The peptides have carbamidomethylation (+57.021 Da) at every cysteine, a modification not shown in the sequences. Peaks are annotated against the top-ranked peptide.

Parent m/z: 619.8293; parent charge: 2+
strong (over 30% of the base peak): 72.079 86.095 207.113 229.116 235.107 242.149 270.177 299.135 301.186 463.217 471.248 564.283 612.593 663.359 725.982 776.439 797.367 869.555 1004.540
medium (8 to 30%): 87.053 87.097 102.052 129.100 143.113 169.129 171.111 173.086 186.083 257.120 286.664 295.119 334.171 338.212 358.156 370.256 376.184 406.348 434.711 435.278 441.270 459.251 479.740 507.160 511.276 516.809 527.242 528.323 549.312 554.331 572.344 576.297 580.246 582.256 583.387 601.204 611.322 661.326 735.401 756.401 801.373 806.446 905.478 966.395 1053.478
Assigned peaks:
564.283: y4
663.359: y5 +V
776.439: y6 +I
905.478: y7 +E
1004.540: y8 +V
235.107: b2 +SF
334.171: b3 +V
463.217: b4 +E
576.297: b5 +I
207.113: a2
611.322: prec-NH3++
376.184: int(FVE)
441.270: int(VEIV)
72.079: immonium V
86.095: immonium L/I
87.053: immonium N
Matches:
#1 SFVEIVFQNR, confident
Theoretical neutral mass: 1237.6455 Da
Error: -1.2 ppm
Protein: L-ascorbate oxidase-like protein (L484_014340, W9RW65)
Protein positions: 422-431
Observed mass: 1237.644 Da
Residues whose order the peaks leave open: S1-F2, F7-R10

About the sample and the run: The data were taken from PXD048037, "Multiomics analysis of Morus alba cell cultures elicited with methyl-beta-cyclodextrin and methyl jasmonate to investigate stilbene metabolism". The sample derives from Morus alba. Conditions of this sample: material: suspension culture cells; extract: total protein, phenol extraction, tryptic digest; time: 48 h. Enzymatic digestion was performed using trypsin. Which instrument and fragmentation? 6550 iFunnel Q-TOF LC/MS and CID.